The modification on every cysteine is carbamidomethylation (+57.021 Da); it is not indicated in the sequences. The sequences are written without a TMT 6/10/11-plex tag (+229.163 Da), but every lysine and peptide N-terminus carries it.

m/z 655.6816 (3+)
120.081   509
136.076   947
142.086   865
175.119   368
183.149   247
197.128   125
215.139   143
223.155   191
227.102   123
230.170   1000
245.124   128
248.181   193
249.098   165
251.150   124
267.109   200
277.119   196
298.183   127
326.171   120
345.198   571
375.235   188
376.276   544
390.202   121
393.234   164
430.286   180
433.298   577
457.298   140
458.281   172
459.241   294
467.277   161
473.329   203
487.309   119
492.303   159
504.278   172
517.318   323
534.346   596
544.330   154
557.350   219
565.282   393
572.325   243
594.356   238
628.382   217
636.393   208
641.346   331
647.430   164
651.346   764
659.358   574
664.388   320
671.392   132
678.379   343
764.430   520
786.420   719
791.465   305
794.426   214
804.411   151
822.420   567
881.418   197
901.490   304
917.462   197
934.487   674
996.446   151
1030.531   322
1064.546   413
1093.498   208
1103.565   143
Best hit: DNLSYIEHIFEISR
Conf.: confident
PTMs: only the fixed ones | Formula: C86[13C]4H138N21[15N]O27 | Theoretical neutral mass: 1964.0206 Da | Share of listed intensity explained: 45% | Bond coverage: 12 of 13 | Source protein: Astrocytic phosphoprotein PEA-15 (Pea15, Q5U318) | Residues: 58-71 | Organism: Rattus norvegicus | Measured neutral mass: 1964.023 Da | Order not fixed by the main ion series: I12-S13
Peak annotations: Imm-F = 120.081, Imm-Y = 136.076, y1 = 175.119, whole tag = 230.170, y2-17 = 245.124, b1 = 345.198, y3 = 375.235, internal-IFE = 390.202, b2 = 459.241, y4 = 504.278, a3 = 544.330, b3 = 572.325, b4-18 = 641.346, y5 = 651.346, b4 = 659.358, y6 = 764.430, a5 = 794.426, b5-18 = 804.411, b5 = 822.420, y7 = 901.490, y8 = 1030.531, b7 = 1064.546

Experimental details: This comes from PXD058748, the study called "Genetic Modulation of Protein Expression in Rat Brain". The sample is from Rattus norvegicus. Experimental condition: material: whole brain. The protein sample was treated with trypsin for digestion. Measured on Orbitrap Fusion (HCD).